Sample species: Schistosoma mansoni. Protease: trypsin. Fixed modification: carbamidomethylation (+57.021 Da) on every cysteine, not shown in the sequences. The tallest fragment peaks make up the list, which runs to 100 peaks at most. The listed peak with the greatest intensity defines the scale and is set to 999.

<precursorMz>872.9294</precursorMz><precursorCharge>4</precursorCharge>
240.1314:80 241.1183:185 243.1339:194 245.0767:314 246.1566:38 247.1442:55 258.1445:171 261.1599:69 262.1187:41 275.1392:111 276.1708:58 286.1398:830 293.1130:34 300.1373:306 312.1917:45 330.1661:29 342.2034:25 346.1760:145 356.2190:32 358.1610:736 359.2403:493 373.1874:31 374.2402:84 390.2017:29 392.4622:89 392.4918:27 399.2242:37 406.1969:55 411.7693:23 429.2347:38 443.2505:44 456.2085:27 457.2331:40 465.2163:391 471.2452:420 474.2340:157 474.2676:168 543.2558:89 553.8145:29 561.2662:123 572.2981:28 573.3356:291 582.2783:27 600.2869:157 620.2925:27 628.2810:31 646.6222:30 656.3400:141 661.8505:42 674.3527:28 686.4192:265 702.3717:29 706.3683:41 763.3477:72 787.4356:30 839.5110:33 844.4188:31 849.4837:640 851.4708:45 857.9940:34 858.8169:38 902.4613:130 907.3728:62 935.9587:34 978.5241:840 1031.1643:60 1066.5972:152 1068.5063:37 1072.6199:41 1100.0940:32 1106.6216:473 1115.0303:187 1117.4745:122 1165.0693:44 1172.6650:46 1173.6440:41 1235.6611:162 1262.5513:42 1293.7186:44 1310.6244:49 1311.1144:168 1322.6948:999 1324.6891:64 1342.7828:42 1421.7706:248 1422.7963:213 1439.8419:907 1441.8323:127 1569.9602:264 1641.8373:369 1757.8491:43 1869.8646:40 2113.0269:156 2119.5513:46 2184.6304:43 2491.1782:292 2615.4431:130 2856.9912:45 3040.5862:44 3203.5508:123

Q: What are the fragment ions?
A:
- 243.1339: int. EL
- 245.0767: int. DE
- 246.1566: y2
- 258.1445: a3
- 286.1398: b3
- 293.1130: int. EY
- 356.2190: int. ELL
- 358.1610: int. IDE
- 359.2403: y3
- 399.2242: b4
- 406.1969: int. LEY
- 471.2452: int. IDEL
- 474.2676: y4
- 553.8145: y9²⁺
- 573.3356: y5
- 661.8505: y11²⁺
- 686.4192: y6
- 849.4837: y7
- 935.9587: y16²⁺
- 978.5241: y8
- 1106.6216: y9
- 1115.0303: y19²⁺
- 1235.6611: y10
- 1310.6244: y22²⁺
- 1322.6948: y11
- 1421.7706: y12
- 1641.8373: y14
- 2491.1782: y21
- 3203.5508: y27

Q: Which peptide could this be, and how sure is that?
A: DAVIDELLEYVDKDNDGYVSEKEYLVDLAR 99%

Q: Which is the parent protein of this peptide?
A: Reticulocalbin-3 (A0A3Q0KPD3), residues 191 to 220.

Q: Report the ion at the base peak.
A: mz=1322.6948; ion=y11; description=the last 11 residues (SEKEYLVDLAR), charge 1+

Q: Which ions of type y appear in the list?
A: y2, y3, y4, y5, y6, y7, y8, y9, y10, y11, y12, y14, y16, y19, y21, y22 and y27.